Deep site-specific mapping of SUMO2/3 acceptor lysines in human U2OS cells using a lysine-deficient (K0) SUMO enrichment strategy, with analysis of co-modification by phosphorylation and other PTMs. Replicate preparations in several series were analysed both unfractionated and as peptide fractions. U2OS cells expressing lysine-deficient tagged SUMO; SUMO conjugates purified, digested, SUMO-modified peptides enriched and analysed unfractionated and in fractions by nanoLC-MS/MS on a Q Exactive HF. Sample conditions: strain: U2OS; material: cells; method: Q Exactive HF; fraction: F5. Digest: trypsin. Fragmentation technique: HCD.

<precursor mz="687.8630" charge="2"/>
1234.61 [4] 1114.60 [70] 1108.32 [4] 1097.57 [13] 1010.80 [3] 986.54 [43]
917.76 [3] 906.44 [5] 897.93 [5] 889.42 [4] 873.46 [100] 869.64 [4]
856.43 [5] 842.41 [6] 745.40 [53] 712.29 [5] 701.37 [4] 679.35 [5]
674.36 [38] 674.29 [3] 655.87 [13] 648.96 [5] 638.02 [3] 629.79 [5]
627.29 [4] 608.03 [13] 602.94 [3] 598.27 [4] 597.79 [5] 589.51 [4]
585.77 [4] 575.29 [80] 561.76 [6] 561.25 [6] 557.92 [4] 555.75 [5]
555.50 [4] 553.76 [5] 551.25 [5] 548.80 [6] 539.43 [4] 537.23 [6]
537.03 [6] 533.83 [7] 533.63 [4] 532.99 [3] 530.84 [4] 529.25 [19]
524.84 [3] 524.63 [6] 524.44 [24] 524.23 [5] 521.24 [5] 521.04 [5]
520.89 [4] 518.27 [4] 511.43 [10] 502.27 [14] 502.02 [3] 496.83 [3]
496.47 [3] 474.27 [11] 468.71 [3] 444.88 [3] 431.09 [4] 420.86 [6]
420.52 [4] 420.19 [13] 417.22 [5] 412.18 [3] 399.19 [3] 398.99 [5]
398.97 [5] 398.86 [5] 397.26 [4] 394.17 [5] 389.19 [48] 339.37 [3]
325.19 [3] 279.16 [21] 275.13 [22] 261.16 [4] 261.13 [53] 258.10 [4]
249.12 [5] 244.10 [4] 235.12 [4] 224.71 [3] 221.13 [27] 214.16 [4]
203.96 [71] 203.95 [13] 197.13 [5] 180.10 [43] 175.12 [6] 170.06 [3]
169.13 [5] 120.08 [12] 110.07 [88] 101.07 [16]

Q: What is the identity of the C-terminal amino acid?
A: R = arginine.

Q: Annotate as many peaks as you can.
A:
mz,ion
175.12,y1 +R
417.22,y3 +QN
518.27,y4 +T
575.29,y5 +G
674.36,y6 +V
745.40,y7 +A
873.46,y8 +Q
986.54,y9 +I
1114.60,y10 +Q
261.13,b2 +LM[Oxidation]
389.19,b3 +Q
502.27,b4 +I
701.37,b6 +QA
856.43,y8-NH3
1097.57,y10-NH3
548.80,y10-H2O^2+
197.13,b2-CH4SO
325.19,b3-CH4SO
474.27,a4
655.87,prec-CH4SO^2+
679.35,prec-NH3^2+
101.07,imm. Q

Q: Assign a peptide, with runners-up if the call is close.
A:
1. LM[Oxidation]QIQAVGTQNR (99%)